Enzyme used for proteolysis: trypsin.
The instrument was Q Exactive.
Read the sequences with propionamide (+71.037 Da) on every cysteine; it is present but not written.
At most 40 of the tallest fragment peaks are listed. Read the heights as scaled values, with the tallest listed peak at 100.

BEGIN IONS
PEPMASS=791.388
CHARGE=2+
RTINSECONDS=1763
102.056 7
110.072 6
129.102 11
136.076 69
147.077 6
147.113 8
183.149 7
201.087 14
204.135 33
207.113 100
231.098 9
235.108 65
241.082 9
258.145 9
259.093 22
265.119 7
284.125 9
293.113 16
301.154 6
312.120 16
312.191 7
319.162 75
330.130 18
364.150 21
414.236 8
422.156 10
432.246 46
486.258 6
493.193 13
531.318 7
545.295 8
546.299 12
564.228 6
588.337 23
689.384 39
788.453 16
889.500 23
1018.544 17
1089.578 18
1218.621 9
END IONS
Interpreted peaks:
a2	207.113
y3	319.162
Imm-Y	136.076
b2	235.108
y4	432.246
y7	689.384
y2	204.135
y6	588.337
y9	889.500
internal EE	259.093
b3	364.150
y11	1089.578
internal EEA	330.130
y10	1018.544
internal YE	293.113
internal EEA-H2O	312.120
y8	788.453
internal EA	201.087
b4	493.193
y1-H2O	129.102
internal YEE	422.156
internal EE-H2O	241.082
y12	1218.621
internal VTG	258.145
internal ET	231.098
y11^2	545.295
y1	147.113
y4-H2O	414.236
Imm-E	102.056
y5	531.318
internal YE-CO	265.119
b5	564.228
Sequences that fit:
1. AYEEAETVTGVIN(deam)GK - confident
Mods: deamidation on N13 | Calculated monoisotopic mass: 1580.7570 Da | Share of listed intensity explained: 93% | Backbone bonds with an ion: 13 of 14 | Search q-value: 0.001 | Measured neutral mass: 1580.761 Da